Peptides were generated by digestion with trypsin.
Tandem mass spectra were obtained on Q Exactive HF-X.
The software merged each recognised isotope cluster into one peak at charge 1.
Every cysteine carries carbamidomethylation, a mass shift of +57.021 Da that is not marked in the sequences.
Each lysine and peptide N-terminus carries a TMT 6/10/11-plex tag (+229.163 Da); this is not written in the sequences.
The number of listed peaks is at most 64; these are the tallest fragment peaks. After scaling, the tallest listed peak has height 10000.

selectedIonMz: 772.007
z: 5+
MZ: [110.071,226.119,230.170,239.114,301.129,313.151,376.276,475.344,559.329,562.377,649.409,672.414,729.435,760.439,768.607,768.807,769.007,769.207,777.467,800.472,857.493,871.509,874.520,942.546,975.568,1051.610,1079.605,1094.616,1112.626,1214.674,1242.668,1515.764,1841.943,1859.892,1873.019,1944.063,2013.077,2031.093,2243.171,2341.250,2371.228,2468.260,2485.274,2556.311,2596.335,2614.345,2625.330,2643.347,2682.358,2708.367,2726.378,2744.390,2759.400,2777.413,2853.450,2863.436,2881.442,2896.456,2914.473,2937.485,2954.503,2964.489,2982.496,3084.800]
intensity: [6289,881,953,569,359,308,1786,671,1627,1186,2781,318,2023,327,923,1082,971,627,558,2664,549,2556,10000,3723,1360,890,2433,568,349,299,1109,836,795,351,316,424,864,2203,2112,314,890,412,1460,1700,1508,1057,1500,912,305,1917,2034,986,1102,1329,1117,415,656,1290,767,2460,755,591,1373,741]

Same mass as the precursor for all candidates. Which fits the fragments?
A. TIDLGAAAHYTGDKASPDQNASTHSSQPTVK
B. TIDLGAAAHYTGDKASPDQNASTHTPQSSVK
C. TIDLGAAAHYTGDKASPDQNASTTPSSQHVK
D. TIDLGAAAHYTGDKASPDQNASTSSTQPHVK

TIDLGAAAHYTGDKASPDQNASTHTPQSSVK, choice B. Ion matches (b and y): 27 for A, 32 for B, 25 for C and 25 for D.

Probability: 99%
Peaks accounted for: y6 874.52; imm. H 110.07; b8 942.55; y4 649.41; b6 800.47; b7 871.51; b9 1079.61; b16 2031.09; b18 2243.17; b23-H2O 2726.38; b5 729.44; y1 376.28; b21 2556.31; b3 559.33; y21-H2O 2596.34; b22-H2O 2625.33; b20 2485.27; b25 2982.50; y7 975.57; y22 2777.41; y23-H2O 2896.46; y3 562.38; a24 2853.45; b10 1242.67; y22-H2O 2759.40; p-NH3^5 13C 768.81; y21 2614.35; b23 2744.39; p-NH3^5 13C2 769.01; whole tag 230.17; p-NH3^5 768.61; b22 2643.35; a9 1051.61; b19 2371.23; int. PQ 226.12; b16-H2O 2013.08; b13 1515.76; y23 2914.47; a25 2954.50; y2 475.34; b24 2881.44; p-NH3^5 13C3 769.21; b25-H2O 2964.49; int. TH 239.11; y8-H2O 1094.62; y5 777.47; y6-NH3 857.49; b15 1944.06; b24-H2O 2863.44; b20-NH3 2468.26; int. HY 301.13; y8 1112.63; y5-NH3 760.44; b4 672.41; b14 1873.02; y18 2341.25; int. PQS 313.15; a10 1214.67